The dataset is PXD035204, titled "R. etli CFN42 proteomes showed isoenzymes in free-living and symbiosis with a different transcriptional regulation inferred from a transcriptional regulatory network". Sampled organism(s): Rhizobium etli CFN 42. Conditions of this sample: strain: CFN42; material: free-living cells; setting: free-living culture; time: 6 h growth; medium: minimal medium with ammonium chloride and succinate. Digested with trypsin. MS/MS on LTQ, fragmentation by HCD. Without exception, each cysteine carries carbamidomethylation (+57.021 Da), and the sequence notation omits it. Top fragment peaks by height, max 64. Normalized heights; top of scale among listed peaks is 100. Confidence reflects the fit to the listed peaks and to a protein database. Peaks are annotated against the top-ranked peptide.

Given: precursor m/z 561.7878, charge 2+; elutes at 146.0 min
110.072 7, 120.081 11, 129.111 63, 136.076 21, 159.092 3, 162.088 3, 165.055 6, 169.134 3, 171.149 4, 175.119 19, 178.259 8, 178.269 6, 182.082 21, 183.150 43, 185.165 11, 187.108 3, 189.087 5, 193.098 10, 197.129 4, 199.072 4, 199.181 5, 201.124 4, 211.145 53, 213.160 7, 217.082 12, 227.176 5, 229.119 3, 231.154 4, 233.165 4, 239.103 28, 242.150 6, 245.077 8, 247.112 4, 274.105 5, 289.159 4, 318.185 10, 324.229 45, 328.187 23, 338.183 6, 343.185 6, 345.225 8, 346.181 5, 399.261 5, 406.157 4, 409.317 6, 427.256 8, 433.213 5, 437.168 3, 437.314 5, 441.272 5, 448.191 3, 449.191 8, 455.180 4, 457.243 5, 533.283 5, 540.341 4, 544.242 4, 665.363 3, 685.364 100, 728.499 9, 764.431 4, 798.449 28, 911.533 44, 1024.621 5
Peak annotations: y(1) +Y at 182.08; y(2) +G at 239.10; y(4) +SE at 455.18; b(2) +VL at 213.16; b(3) +D at 328.19; b(4) +V at 427.26; b(5) +L at 540.34; y(4)-H2O at 437.17; a(2) at 185.17; a(4) at 399.26; imm(Y) at 136.08
Candidates:
1) VLDVLQSEGY	high, 99%
Mods: none; Chemical formula: C50H79N11O18; Calculated monoisotopic mass: 1121.5605 Da; Error: +0.5 ppm; Intensity explained: 18%; Organism: Rhizobium etli; Precursor neutral mass: 1121.561 Da; Order taken from the database: V1-L2, S7-E8